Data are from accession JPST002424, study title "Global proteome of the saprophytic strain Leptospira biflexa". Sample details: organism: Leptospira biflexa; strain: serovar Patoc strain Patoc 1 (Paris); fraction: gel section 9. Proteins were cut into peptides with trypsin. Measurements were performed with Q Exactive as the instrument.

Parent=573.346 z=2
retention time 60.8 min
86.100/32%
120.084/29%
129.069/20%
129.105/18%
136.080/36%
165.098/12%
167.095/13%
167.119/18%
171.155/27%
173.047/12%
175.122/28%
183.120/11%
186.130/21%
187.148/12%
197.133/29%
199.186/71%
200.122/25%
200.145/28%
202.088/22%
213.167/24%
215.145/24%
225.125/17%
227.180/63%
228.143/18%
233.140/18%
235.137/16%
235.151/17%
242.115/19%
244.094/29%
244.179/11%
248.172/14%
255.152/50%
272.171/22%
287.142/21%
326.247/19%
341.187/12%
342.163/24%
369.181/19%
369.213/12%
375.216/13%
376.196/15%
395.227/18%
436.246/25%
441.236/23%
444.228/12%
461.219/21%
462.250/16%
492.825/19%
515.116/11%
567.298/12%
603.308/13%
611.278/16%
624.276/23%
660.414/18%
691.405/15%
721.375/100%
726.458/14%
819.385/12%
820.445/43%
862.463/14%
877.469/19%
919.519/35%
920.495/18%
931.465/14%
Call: LIVVGASAYPR 0.99
Elemental formula: C53H88N14O14
Bonds covered: 4 of 10
Stretches of unproven order: G5-P10
Fragment matches: y_7 721.375, a_2 199.186, b_2 227.180, y_2-NH3 255.152, y_8 820.445, imm. Y 136.080, y_9 919.519, imm. L/I 86.100, y_1 175.122, internal GASA 287.142, b_3 326.247, internal VGA 228.143